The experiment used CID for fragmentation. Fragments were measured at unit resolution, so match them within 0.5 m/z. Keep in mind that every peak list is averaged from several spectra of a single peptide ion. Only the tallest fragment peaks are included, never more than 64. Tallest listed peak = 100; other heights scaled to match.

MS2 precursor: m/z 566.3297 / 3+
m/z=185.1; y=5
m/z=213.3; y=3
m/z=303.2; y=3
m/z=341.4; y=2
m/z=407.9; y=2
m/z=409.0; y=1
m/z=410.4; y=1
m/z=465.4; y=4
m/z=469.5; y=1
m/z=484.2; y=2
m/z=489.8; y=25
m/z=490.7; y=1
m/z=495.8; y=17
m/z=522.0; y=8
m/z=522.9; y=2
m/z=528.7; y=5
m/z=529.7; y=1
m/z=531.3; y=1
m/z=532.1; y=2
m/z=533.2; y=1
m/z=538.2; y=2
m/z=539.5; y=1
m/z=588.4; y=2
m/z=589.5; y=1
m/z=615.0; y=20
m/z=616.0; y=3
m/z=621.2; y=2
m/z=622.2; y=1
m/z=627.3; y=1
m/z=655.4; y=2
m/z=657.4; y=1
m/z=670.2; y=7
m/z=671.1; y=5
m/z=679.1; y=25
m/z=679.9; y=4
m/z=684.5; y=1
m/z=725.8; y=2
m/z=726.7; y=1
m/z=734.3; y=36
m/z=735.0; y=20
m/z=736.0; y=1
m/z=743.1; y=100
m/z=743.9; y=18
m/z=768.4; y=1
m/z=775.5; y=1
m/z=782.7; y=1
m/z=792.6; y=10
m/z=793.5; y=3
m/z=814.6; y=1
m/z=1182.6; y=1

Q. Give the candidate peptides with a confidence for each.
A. {"LVQQWLDILGIDKR": "99%"}

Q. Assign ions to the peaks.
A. {"185.1": "a2", "213.3": "b2", "303.2": "y2", "465.4": "y8^2", "489.8": "b8-H2O^2 or y12-H2O^3", "495.8": "y12^3", "522.0": "y9^2", "528.7": "y13^3", "588.4": "y5", "589.5": "y5 M+1", "615.0": "y10^2", "670.2": "y11-H2O^2", "679.1": "y11^2", "734.3": "y12-H2O^2", "743.1": "y12^2", "792.6": "y13^2"}

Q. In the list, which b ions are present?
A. b2.